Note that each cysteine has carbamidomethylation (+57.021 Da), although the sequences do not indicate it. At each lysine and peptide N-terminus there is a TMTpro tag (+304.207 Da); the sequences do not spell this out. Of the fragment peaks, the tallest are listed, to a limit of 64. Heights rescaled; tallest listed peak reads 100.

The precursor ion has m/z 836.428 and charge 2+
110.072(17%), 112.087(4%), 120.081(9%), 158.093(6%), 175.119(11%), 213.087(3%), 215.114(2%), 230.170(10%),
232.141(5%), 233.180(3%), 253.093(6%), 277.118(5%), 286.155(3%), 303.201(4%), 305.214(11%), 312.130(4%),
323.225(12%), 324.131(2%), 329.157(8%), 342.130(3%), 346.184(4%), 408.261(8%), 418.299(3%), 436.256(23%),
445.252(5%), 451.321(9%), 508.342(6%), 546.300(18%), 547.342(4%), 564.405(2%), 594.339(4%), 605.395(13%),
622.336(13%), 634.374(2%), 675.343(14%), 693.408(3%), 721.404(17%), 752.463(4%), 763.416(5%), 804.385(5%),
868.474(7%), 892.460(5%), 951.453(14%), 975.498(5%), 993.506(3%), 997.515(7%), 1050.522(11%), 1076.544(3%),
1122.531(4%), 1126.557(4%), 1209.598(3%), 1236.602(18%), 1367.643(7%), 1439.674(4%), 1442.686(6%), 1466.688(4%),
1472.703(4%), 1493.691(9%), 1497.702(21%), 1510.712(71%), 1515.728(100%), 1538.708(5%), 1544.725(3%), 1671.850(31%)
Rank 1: MWVFEETVNGR
Estimated confidence: high, 99%
Mods: only the fixed ones
Chemical formula: C69[13C]7H115N17[15N]2O21S
Explained intensity: 42%
Cleavages seen: 10 of 10
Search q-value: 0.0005
Protein match: Glycerol-3-phosphate dehydrogenase 1-like protein (GPD1L, Q8N335)
Residues: 40-50
Precursor neutral mass: 1670.841 Da
Peak annotations:
* 112.087 = imm. R-NH3
* 120.081 = imm. F
* 158.093 = y1-NH3
* 175.119 = y1
* 215.114 = y2-NH3
* 232.141 = y2
* 305.214 = whole tag
* 329.157 = y3-NH3
* 346.184 = y3
* 408.261 = a1
* 436.256 = b1
* 445.252 = y4
* 546.300 = y5
* 594.339 = a2
* 622.336 = b2
* 675.343 = y6
* 693.408 = a3
* 721.404 = b3
* 804.385 = y7
* 868.474 = b4
* 951.453 = y8
* 997.515 = b5
* 1050.522 = y9
* 1126.557 = b6
* 1209.598 = b7-H2O
* 1236.602 = y10
* 1671.850 = precursor

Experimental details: Sample source (organism): Homo sapiens. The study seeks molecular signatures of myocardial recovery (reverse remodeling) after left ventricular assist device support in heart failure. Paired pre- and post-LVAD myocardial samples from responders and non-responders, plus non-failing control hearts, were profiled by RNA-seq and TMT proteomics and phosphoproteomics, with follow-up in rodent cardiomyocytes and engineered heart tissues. Heart tissue reduced/alkylated (TCEP, chloroacetamide), SP3 Lys-C/trypsin digestion, TiO2 then Fe-NTA phosphopeptide enrichment, TMTpro labelling, high-pH reversed-phase fractionation into 12 fractions, nanoLC C18 on Q Exactive HF-X, DDA top15 HCD. For digestion, trypsin was used. The measurements were made on Q Exactive HF-X. Fragment m/z values are singly charged equivalents where a charge could be assigned, and as recorded otherwise.